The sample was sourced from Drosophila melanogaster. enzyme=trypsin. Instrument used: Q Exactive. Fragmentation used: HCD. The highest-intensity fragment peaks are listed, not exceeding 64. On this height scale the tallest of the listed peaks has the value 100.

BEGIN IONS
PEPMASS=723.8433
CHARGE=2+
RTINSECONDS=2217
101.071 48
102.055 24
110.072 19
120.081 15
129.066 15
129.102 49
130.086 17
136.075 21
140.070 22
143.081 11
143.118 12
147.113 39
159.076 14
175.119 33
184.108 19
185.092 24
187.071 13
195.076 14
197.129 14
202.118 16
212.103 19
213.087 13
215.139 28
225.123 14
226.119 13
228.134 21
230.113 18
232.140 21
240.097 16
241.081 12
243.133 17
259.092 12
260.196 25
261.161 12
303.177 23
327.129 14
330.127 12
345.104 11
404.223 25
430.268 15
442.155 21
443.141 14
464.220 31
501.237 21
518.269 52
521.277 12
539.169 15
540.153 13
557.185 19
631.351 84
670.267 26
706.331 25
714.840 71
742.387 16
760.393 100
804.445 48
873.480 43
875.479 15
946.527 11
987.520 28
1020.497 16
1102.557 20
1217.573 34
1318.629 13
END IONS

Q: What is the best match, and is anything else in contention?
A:
1) QTDDNLELNTAGR [very strong]

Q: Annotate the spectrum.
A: {"y_1": 175.119, "y_2": 232.140, "y_3": 303.177, "y_4": 404.223, "y_5": 518.269, "y_6": 631.351, "y_7": 760.393, "y_8": 873.480, "y_9": 987.520, "y_10": 1102.557, "y_11": 1217.573, "y_12": 1318.629, "b_2": 230.113, "y_5-NH3": 501.237, "y_7-H2O": 742.387, "b_2-H2O": 212.103, "b_2-NH3": 213.087, "b_3-H2O": 327.129, "b_4-H2O": 442.155, "b_4-NH3": 443.141, "b_5-NH3": 557.185, "b_6-NH3": 670.267, "a_1": 101.071, "a_2": 202.118, "parent-H2O++": 714.840, "int AG": 129.066, "int LE-CO": 215.139, "int LE-H2O": 225.123, "int NL": 228.134, "int LE": 243.133, "int DDN": 345.104, "Imm-E": 102.055}

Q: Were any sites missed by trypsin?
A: No site was missed.